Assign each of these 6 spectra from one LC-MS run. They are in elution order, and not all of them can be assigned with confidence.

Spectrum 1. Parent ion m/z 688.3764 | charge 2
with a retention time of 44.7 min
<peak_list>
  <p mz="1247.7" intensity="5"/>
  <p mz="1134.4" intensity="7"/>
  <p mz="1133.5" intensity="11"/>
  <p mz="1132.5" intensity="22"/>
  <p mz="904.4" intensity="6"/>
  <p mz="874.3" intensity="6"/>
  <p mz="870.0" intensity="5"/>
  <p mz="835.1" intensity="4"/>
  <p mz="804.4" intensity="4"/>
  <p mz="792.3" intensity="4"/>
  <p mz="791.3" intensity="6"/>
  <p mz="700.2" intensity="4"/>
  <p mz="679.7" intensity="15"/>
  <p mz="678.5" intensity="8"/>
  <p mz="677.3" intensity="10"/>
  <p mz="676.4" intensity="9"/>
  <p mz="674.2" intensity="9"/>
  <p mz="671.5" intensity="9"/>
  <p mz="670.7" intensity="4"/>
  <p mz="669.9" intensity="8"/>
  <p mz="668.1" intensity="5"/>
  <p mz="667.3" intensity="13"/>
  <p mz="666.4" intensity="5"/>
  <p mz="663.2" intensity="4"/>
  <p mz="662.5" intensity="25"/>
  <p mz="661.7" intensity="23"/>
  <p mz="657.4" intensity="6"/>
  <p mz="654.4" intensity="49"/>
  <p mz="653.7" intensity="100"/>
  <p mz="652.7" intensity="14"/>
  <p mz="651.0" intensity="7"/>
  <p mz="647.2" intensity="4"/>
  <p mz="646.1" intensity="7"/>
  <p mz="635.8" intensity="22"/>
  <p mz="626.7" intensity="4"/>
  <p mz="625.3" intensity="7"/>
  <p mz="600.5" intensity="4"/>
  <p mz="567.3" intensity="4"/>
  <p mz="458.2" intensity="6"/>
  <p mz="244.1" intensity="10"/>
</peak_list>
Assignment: KDVELN[Deamidated]GVYIPK
Posterior probability: 70%
Precursor neutral mass: 1374.738 Da
Peak labels: 1132.5 = y10 or b10, 244.1 = b2 or y2, 676.4 = y6, 904.4 = y8, 791.3 = y7, 1247.7 = y11, 700.2 = b6, 567.3 = b5-H2O

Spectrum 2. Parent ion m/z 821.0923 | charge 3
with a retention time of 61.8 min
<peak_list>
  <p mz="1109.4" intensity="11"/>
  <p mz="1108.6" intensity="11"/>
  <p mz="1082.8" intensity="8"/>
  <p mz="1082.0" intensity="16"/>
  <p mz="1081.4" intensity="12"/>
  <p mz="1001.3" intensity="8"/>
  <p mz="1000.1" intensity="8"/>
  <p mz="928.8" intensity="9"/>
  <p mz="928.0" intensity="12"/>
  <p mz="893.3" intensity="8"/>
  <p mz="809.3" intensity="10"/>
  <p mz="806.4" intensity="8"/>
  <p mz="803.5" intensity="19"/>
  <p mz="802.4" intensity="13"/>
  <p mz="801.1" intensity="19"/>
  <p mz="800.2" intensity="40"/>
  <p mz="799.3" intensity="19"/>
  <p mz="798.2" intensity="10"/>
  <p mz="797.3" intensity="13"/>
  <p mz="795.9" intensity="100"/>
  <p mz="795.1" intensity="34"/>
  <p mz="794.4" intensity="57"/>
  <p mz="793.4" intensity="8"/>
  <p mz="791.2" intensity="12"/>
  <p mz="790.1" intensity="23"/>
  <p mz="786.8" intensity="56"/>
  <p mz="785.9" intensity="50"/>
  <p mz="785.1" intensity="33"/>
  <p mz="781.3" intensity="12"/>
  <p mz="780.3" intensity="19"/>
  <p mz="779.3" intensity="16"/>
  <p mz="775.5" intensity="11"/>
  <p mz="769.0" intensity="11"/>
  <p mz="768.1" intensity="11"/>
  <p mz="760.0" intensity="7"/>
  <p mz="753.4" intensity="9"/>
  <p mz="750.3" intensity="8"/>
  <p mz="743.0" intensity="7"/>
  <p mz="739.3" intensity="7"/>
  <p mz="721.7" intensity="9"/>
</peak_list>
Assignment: [Carbamidomethyl]-LEYFEERPFAAASIGQVHLAR
Posterior probability: 30%
Precursor neutral mass: 2460.255 Da
Peak labels: 785.1 = b13++, 780.3 = y7, 781.3 = y7 isotope, 1108.6 = b19++, 1000.1 = y18++, 739.3 = b5

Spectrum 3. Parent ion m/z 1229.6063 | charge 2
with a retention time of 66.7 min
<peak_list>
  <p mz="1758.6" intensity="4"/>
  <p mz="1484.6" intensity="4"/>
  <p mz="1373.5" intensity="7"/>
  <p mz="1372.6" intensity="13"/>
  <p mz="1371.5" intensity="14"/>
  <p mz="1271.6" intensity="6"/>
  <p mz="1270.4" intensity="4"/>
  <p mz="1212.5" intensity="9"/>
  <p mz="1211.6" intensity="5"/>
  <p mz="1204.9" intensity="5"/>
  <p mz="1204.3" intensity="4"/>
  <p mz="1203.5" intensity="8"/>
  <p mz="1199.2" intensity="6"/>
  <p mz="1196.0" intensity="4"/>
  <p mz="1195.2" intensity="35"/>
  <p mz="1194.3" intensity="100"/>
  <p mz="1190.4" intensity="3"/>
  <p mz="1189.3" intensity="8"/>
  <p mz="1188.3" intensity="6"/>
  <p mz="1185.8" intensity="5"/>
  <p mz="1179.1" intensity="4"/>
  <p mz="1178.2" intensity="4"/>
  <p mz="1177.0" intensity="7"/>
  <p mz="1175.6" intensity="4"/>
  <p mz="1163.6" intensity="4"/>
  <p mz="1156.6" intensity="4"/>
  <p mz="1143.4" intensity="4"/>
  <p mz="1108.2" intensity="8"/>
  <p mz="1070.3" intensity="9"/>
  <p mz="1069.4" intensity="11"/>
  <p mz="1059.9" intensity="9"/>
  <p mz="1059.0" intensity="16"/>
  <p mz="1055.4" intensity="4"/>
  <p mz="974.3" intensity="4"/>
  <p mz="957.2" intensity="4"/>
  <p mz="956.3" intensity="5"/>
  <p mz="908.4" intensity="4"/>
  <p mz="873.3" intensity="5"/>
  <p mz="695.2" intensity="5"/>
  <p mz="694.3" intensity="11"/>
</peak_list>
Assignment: [Carbamidomethyl]-SVTELNGDTITNTM[Oxidation]TLGDIVYK
Posterior probability: 35%
Precursor neutral mass: 2457.198 Da
Peak labels: 1371.5 = y12, 1372.6 = y12 isotope, 1069.4 = b10-H2O, 694.3 = y6, 1188.3 = b11, 695.2 = y6 isotope, 873.3 = b8, 956.3 = b9-H2O, 1270.4 = y11, 974.3 = b9, 1156.6 = y10, 1484.6 = y13, 1055.4 = y9, 908.4 = y8

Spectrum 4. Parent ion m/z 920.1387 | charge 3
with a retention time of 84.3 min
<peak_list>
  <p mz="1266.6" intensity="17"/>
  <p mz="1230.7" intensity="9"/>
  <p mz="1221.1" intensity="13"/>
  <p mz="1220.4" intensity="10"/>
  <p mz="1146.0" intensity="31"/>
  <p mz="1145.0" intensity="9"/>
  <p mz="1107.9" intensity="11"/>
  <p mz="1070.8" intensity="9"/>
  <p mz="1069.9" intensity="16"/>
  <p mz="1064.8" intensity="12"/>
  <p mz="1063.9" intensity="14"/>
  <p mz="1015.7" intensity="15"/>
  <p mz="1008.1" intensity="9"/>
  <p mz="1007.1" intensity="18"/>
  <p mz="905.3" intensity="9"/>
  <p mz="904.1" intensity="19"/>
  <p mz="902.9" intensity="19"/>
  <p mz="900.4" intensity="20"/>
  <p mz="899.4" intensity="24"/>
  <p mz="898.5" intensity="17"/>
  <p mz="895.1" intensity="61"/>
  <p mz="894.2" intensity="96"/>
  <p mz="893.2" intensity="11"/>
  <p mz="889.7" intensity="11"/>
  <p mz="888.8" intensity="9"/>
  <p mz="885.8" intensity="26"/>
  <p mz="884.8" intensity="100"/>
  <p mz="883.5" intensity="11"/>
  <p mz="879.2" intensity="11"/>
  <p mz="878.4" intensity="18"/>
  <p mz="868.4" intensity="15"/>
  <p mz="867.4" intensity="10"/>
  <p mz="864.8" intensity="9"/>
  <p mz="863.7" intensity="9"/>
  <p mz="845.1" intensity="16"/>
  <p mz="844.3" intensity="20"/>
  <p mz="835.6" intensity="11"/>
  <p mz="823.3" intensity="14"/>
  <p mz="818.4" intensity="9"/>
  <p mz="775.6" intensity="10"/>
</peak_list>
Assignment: no confident match
Precursor neutral mass: 2757.394 Da

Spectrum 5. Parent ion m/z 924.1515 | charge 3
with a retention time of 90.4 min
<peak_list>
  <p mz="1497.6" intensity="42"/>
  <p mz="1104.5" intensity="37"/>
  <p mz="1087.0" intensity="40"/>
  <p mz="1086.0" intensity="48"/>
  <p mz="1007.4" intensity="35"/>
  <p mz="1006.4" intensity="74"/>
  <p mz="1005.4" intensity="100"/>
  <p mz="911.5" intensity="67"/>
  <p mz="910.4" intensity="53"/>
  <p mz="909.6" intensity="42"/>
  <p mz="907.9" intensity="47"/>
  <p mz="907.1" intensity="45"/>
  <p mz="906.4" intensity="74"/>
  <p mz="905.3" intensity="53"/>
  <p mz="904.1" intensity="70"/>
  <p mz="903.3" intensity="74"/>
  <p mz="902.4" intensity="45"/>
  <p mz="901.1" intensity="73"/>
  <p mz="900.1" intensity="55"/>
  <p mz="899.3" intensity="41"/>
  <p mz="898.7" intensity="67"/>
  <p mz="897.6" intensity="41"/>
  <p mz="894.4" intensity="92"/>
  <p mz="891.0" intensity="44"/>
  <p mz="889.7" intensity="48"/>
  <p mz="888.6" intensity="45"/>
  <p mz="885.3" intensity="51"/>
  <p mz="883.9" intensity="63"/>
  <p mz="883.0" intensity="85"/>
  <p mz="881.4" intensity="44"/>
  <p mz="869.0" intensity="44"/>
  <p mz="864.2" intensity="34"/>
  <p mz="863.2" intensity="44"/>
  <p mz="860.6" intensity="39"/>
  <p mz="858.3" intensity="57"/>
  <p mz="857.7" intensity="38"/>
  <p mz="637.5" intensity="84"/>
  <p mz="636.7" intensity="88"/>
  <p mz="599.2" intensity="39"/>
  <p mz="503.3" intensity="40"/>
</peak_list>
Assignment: none found
Precursor neutral mass: 2769.433 Da

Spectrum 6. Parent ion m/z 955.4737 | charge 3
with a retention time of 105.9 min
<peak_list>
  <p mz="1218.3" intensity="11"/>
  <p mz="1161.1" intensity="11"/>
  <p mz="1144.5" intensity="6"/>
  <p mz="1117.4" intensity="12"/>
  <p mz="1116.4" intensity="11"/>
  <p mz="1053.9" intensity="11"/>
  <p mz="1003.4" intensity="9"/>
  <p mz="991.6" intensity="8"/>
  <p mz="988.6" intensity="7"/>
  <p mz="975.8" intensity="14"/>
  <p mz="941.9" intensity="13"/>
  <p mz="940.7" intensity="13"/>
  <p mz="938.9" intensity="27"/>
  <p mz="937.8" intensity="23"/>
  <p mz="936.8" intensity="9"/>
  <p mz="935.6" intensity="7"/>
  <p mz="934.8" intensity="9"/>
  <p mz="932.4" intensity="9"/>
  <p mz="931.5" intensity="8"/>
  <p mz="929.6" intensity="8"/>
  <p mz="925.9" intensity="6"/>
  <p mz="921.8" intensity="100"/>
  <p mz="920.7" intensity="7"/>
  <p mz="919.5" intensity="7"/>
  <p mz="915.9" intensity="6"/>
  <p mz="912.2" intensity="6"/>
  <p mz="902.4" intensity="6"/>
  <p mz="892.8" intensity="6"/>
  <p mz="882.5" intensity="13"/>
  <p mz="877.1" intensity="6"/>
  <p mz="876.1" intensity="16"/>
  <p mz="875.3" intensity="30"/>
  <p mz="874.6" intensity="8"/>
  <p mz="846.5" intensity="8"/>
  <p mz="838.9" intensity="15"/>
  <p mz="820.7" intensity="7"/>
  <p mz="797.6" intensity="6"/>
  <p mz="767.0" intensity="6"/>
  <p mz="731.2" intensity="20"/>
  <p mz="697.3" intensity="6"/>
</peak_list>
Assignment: GQPFDPTFLIGC[Carbamidomethyl]APC[Carbamidomethyl]NVIAD[Carbamidomethyl]ILFNK
Posterior probability: 30%
Precursor neutral mass: 2863.399 Da
Peak labels: 875.3 = y15++, 937.8 = b17++, 731.2 = y12++, 1218.3 = y21++, 1161.1 = y20++, 1116.4 = b20++ or b10, 1003.4 = b9, 931.5 = y16++, 846.5 = y14++

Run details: Digestion was done with trypsin. The method of fragmentation was CID. Expect fragment mass errors of up to 0.5 m/z.